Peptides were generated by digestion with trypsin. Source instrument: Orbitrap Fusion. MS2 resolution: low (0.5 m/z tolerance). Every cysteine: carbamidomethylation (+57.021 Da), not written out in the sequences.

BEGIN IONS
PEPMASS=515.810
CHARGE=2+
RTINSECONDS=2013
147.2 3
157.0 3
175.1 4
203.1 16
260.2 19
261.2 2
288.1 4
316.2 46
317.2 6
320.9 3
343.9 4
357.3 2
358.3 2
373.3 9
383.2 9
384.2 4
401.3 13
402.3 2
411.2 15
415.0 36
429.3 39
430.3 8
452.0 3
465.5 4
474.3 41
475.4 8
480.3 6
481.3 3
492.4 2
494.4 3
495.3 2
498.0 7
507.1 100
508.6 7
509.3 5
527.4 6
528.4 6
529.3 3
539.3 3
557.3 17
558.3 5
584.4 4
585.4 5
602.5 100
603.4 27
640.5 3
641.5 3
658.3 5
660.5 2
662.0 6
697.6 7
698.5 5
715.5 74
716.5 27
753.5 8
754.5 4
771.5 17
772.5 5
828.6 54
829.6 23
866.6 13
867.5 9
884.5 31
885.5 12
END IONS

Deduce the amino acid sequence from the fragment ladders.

Given a precursor m/z of 515.810 and a charge of 2+, the neutral mass equals 1029.605 Da.

y series, reading in from the C-terminus, initial value water plus a proton (19.018):
y1 147.2: +128.2 = K/Q
y2 260.2: +113.0 = L/I
y3 373.3: +113.1 = L/I
y4 474.3: +101.0 = T
y5 602.5: +128.2 = K/Q
y6 715.5: +113.0 = L/I
y7 828.6: +113.1 = L/I
From the last y ion up to MH+: 202.0 = a gap, perhaps A + M, or D + S, or T + T

b series, N-terminal residue first, counted from a proton (1.007):
b2 203.1: +202.1 = a gap, perhaps A + M, or D + S, or T + T
b3 316.2: +113.1 = L/I
b4 429.3: +113.1 = L/I
b5 557.3: +128.0 = K/Q
b6 658.3: +101.0 = T
b7 771.5: +113.2 = L/I
b8 884.5: +113.0 = L/I
The gap from the last b ion to the whole peptide (MH+, less water) is 128.1, which corresponds to K/Q

Partial sequence: <202.1>LL(K/Q)TLL(K/Q). Read L as L or I.

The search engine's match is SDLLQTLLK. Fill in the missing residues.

- SD: calculated 202.059, observed 202.1
Total: 1029.607 Da calculated, 1029.605 Da from the precursor.

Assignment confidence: 99%
Assigned peaks: 147.2 (y1+ +K), 260.2 (y2+ +L), 373.3 (y3+ +L), 474.3 (y4+ +T), 602.5 (y5+ +Q), 715.5 (y6+ +L), 828.6 (y7+ +L), 415.0 (y7++), 203.1 (b2+ +SD), 316.2 (b3+ +L), 429.3 (b4+ +L), 557.3 (b5+ +Q), 658.3 (b6+ +T), 771.5 (b7+ +L), 884.5 (b8+ +L), 584.4 (y5-H2O+), 585.4 (y5-NH3+), 411.2 (b4-H2O+), 539.3 (b5-H2O+), 753.5 (b7-H2O+), 866.6 (b8-H2O+), 175.1 (a2+), 288.1 (a3+), 401.3 (a4+), 507.1 (prec-H2O++), 430.3 (b4+ isotope), 475.4 (y4+ isotope), 558.3 (b5+ isotope), 603.4 (y5+ isotope), 716.5 (y6+ isotope), 772.5 (b7+ isotope), 829.6 (y7+ isotope), 885.5 (b8+ isotope)